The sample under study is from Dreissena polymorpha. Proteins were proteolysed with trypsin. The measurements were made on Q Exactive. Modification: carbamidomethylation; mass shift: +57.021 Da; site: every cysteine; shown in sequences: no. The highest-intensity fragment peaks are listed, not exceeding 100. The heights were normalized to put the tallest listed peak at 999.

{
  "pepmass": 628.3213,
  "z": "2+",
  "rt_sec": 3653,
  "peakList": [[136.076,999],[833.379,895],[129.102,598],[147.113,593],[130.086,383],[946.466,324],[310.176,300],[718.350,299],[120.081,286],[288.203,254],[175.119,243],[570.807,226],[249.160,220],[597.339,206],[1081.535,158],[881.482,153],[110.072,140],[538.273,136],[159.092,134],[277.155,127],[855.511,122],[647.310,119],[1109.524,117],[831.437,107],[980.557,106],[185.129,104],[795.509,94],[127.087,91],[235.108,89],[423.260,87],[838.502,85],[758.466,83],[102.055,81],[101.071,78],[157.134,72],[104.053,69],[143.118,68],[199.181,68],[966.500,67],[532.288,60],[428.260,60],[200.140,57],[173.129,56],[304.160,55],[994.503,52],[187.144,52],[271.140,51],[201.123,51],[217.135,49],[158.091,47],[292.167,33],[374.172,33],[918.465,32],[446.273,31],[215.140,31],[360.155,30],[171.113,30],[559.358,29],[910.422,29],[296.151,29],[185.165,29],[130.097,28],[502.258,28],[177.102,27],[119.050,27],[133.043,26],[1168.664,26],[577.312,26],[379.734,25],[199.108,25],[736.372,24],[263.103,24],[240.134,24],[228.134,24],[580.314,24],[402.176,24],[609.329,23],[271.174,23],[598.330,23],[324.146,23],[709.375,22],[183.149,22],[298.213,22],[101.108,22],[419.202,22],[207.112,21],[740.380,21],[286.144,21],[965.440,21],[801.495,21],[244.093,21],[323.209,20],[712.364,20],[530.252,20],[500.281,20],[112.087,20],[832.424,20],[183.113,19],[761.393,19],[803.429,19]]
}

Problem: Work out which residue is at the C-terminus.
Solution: K = lysine.

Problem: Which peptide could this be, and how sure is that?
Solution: {"DFRLDADLYK": "99%"}

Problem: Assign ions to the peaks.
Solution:
101.108 → Imm-K
112.087 → Imm-R-NH3
120.081 → Imm-F
129.102 → y1-H2O
130.086 → y1-NH3
136.076 → Imm-Y
147.113 → y1
235.108 → a2
249.160 → LY-CO internal
263.103 → b2
277.155 → LY internal
292.167 → y2-H2O
310.176 → y2
402.176 → b3-NH3
419.202 → b3
423.260 → y3
532.288 → b4
570.807 → y9^2
609.329 → y5
647.310 → b5
718.350 → b6
833.379 → b7
918.465 → a8
946.466 → b8
1081.535 → a9
1109.524 → b9

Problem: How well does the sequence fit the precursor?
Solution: With a calculated m/z of 628.3195, the error comes to +2.9 ppm.

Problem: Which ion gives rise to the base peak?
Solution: At m/z 136.076 the ion is Imm-Y, which denotes the immonium ion of tyrosine.

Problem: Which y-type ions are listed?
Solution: y1, y2, y3, y5 and y9.

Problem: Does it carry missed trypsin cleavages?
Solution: Cleavage did not occur after R3; the total is 1.